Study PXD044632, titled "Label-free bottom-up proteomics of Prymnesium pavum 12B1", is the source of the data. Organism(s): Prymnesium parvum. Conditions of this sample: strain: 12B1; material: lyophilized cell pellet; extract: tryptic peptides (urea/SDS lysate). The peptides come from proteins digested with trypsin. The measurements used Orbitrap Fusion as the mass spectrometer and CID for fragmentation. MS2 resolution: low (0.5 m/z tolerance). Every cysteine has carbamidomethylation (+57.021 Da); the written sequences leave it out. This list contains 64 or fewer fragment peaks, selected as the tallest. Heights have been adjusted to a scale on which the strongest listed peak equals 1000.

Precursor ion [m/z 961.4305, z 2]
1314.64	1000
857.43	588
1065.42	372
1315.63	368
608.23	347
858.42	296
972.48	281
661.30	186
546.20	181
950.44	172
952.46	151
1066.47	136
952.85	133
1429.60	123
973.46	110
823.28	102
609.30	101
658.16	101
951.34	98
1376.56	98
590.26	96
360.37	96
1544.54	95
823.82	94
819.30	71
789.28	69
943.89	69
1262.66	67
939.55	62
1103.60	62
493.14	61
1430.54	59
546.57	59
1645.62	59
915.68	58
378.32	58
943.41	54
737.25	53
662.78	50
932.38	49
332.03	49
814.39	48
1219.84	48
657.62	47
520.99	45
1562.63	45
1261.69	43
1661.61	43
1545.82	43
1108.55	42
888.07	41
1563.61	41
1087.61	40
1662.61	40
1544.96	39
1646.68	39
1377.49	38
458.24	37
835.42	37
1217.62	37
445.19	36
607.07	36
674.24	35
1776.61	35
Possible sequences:
  YLTDDPNMDPVDWVNK: 99%
Modified residues: none; Formula: C85H124N20O29S; Theoretical neutral mass: 1920.8564 Da; Precursor error: -5.2 ppm; Matched intensity: 79%; Protein: Uncharacterized protein (AB1Y20_006577, A0AB34IY60); Measured neutral mass: 1920.846 Da; Stretches of unproven order: Y1-L2, P10-V11, N15-K16
Interpreted peaks: 546.20 [y4], 661.30 [y5], 857.43 [y7], 972.48 [y8], 1103.60 [y9], 1217.62 [y10], 1314.64 [y11], 658.16 [y11^2], 1429.60 [y12], 1645.62 [y14], 823.28 [y14^2], 378.32 [b3], 493.14 [b4], 608.23 [b5], 819.30 [b7], 950.44 [b8], 1065.42 [b9], 1376.56 [b12], 1562.63 [b13], 1661.61 [b14], 814.39 [y14-H2O^2], 590.26 [b5-H2O], 932.38 [b8-H2O], 360.37 [y3 or b3-H2O], 1544.54 [y13 or b13-H2O], 952.46 [prec-H2O^2], 858.42 [y7 iso1], 951.34 [b8 iso1], 973.46 [y8 iso1], 1066.47 [b9 iso1], 1315.63 [y11 iso1], 1377.49 [b12 iso1], 1430.54 [y12 iso1], 1563.61 [b13 iso1], 1646.68 [y14 iso1], 1662.61 [b14 iso1]